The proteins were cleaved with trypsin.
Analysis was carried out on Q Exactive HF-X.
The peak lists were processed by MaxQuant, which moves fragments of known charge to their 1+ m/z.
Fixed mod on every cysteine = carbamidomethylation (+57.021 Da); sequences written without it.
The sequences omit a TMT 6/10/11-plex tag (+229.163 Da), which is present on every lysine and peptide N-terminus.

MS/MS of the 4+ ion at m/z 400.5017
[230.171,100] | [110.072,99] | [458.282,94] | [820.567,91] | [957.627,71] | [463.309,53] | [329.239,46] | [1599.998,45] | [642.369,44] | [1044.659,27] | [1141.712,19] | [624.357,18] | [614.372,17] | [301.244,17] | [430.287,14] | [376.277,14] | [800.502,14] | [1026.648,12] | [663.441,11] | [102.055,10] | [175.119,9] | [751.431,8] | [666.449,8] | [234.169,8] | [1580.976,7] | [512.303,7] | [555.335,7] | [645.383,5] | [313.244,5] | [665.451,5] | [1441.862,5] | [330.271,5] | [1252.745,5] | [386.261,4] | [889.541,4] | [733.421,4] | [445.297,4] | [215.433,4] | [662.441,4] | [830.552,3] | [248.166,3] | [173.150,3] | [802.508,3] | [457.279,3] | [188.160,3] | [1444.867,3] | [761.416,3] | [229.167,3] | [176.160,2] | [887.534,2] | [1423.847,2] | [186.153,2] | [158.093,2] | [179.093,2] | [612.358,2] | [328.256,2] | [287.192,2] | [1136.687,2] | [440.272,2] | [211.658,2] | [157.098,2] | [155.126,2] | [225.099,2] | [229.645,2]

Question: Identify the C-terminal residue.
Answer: It is lysine (K).

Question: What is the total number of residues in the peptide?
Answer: The peptide has 8 residues.

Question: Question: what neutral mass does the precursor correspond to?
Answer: Result 1597.978 Da; calc: (m/z − 1.00728) × 4.

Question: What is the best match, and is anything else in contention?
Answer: VEPSHKSK
Match confidence: near certain, 99%

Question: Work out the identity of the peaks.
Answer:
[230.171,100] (cleaved tag) | [110.072,99] (imm(H)) | [458.282,94] (b2) | [820.567,91] (y3) | [957.627,71] (y4) | [463.309,53] (y2) | [329.239,46] (b1) | [1599.998,45] (?) | [642.369,44] (b4) | [1044.659,27] (y5) | [1141.712,19] (y6) | [624.357,18] (b4-H2O) | [614.372,17] (a4) | [301.244,17] (a1) | [430.287,14] (a2) | [376.277,14] (y1) | [800.502,14] (?) | [1026.648,12] (y5-H2O) | [663.441,11] (?) | [102.055,10] (imm(E)) | [175.119,9] (?) | [751.431,8] (?) | [666.449,8] (?) | [234.169,8] (?) | [1580.976,7] (?) | [512.303,7] (?) | [555.335,7] (b3) | [645.383,5] (?) | [313.244,5] (?) | [665.451,5] (?) | [1441.862,5] (?) | [330.271,5] (?) | [1252.745,5] (y7-H2O) | [386.261,4] (?) | [889.541,4] (?) | [733.421,4] (?) | [445.297,4] (y2-H2O) | [215.433,4] (?) | [662.441,4] (?) | [830.552,3] (?) | [248.166,3] (?) | [173.150,3] (?) | [802.508,3] (?) | [457.279,3] (?) | [188.160,3] (?) | [1444.867,3] (?) | [761.416,3] (b5-H2O) | [229.167,3] (?) | [176.160,2] (?) | [887.534,2] (?) | [1423.847,2] (?) | [186.153,2] (?) | [158.093,2] (?) | [179.093,2] (?) | [612.358,2] (b7 2+) | [328.256,2] (?) | [287.192,2] (?) | [1136.687,2] (b6) | [440.272,2] (b2-H2O) | [211.658,2] (?) | [157.098,2] (?) | [155.126,2] (?) | [225.099,2] (internal SH) | [229.645,2] (?)

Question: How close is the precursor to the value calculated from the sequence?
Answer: m/z calculated: 400.5013. Resulting error: +1.0 ppm.